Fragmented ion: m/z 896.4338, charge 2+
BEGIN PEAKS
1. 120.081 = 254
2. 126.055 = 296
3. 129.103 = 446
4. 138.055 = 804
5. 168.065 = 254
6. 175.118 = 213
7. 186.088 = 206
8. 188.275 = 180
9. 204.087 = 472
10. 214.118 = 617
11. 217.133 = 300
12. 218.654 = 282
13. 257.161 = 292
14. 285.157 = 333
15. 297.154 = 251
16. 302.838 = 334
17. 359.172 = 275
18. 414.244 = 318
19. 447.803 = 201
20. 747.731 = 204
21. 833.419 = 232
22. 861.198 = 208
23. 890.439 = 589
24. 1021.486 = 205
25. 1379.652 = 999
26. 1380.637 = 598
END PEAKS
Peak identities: 175.118 y1, 414.244 y4, 833.419 y8, 890.439 y9, 1021.486 y10, 1379.652 y13, 214.118 b3, 285.157 b4, 257.161 a4, 186.088 internal-GQ, 297.154 internal-AQP, 359.172 internal-PFN, 120.081 imm F
Likeliest peptide: GGVAQPFNMGSFGQPAAR (90%)
Molecular formula: C78H118N24O23S
Intensity explained: 51%
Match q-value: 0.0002
Measured neutral mass: 1790.853 Da

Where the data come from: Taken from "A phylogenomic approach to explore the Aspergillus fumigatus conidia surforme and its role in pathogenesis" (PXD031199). Conditions of this sample: material: conidial surface peptides (trypsin shaving); medium: potato dextrose agar. The peptides come from proteins digested with trypsin. Source instrument: Q Exactive HF.